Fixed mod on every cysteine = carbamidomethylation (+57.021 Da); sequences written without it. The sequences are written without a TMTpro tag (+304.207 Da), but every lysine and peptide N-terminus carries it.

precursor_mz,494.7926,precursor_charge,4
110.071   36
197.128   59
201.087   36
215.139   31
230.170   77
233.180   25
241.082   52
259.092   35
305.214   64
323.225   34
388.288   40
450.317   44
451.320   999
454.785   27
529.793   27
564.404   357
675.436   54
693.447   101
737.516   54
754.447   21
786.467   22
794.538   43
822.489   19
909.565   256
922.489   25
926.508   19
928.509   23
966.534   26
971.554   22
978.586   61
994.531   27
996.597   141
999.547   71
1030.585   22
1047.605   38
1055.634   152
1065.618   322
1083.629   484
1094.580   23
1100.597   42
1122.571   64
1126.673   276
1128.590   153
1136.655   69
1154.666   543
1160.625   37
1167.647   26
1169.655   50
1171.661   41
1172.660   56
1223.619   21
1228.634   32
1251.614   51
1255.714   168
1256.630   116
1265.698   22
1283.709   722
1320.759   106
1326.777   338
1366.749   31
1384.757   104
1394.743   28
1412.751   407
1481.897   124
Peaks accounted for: internal-AE (201.087) | internal-EE-H2O (241.082) | internal-EE (259.092) | intact tag (305.214) | y1 (451.320) | y2 (564.404) | y3-H2O (675.436) | y3 (693.447) | b1 (737.516) | b2 (794.538) | y4 (822.489) | b3 (909.565) | b4-H2O (978.586) | b4 (996.597) | a5 (1055.634) | b5-H2O (1065.618) | b5 (1083.629) | a6 (1126.673) | b6-H2O (1136.655) | b6 (1154.666) | a7 (1255.714) | b7-H2O (1265.698) | b7 (1283.709) | a8 (1384.757) | b8-H2O (1394.743) | b8 (1412.751)
Peptide candidates:
- KGDSSAEELK, near certain, 99%
Formula: C67[13C]21H149N15[15N]6O28 | Monoisotopic mass: 1975.1408 Da | Bond coverage: 9 of 9 | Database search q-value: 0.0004 | Observed mass: 1975.141 Da | Order not shown by the fragments: none

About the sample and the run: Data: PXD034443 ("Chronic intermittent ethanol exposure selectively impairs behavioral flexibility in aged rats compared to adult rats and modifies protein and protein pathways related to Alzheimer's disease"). In terms of species, the sample is from Rattus norvegicus. The sample: material: hippocampus; time: young adult (8 weeks old at start); tmt mix: ethanol gavage and water gavage rats; fraction: 1. Peptides were generated by digestion with trypsin. Data were collected on Q Exactive HF.